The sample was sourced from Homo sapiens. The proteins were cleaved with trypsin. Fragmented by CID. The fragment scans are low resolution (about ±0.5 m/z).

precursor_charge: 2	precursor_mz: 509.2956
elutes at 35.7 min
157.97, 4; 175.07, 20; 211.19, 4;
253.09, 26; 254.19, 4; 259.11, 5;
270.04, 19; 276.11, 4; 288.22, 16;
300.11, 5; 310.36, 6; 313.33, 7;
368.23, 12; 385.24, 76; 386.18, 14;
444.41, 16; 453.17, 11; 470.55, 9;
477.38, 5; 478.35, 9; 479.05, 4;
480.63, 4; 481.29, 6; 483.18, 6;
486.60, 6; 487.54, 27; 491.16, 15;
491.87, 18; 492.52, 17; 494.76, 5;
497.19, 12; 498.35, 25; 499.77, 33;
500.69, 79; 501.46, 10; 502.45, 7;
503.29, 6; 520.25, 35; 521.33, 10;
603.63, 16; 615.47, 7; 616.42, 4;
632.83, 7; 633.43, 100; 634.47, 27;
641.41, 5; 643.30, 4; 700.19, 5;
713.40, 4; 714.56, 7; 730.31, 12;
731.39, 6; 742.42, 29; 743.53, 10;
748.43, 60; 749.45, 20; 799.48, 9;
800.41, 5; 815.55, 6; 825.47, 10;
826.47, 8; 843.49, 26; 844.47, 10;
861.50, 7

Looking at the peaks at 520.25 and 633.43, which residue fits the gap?
The difference is 113.18, which corresponds to leucine or isoleucine (L/I), residue mass 113.08.

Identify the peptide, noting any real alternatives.
1. IRDLPFTR (very high)

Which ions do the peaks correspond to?
175.07 is y1, 276.11 is y2, 520.25 is y4, 633.43 is y5, 748.43 is y6, 385.24 is b3, 498.35 is b4, 742.42 is b6, 843.49 is b7, 259.11 is y2-NH3, 615.47 is y5-H2O, 253.09 is b2-NH3, 368.23 is b3-NH3, 481.29 is b4-NH3, 825.47 is b7-H2O, 815.55 is a7, 500.69 is prec-H2O(2+), 386.18 is b3 iso1, 521.33 is y4 iso1, 634.47 is y5 iso1, 743.53 is b6 iso1, 749.45 is y6 iso1, 844.47 is b7 iso1

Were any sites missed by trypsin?
The chain stayed uncut after R2, which makes 1.

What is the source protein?
Ankyrin repeat domain-containing protein 55 (ANKRD55, Q3KP44), residues 557 to 564.

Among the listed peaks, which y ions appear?
y1, y2, y4, y5 and y6.